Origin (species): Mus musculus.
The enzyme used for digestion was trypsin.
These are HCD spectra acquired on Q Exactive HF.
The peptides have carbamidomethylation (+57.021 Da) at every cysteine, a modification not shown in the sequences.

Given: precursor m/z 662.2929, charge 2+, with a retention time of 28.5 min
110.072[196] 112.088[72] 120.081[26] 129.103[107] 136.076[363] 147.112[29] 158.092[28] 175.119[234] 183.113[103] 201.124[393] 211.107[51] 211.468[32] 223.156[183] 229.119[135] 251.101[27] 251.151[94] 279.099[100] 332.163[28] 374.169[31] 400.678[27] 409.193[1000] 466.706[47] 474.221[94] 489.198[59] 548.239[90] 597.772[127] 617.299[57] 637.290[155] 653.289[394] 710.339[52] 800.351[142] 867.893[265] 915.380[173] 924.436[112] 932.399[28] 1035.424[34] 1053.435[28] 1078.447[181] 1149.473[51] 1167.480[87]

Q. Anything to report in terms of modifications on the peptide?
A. No reportable modification.

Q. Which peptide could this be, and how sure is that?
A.
1. EVYDYYCRR (confident)

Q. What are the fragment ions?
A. R-NH3 immonium (112.088), Y immonium (136.076), y1-NH3 (158.092), y1 (175.119), a2 (201.124), b2-H2O (211.107), b2 (229.119), internal-YD-CO (251.101), internal-YD (279.099), b3-H2O (374.169), y5-NH3^2 (400.678), y5^2 (409.193), y6^2 (466.706), y3-NH3 (474.221), b4-H2O (489.198), y7^2 (548.239), y8^2 (597.772), y4-NH3 (637.290), precursor-H2O^2 (653.289), y5-NH3 (800.351), y6-NH3 (915.380), y6 (932.399), y7-NH3 (1078.447), b8 (1149.473)

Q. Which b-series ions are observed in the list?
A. b2 and b8.

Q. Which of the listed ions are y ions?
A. y1, y5, y6, y7 and y8.

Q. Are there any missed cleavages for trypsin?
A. 1; cleavage was missed after R8.

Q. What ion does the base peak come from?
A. That peak, m/z 409.193, is y5^2: the last 5 residues (YYCRR), charge 2+.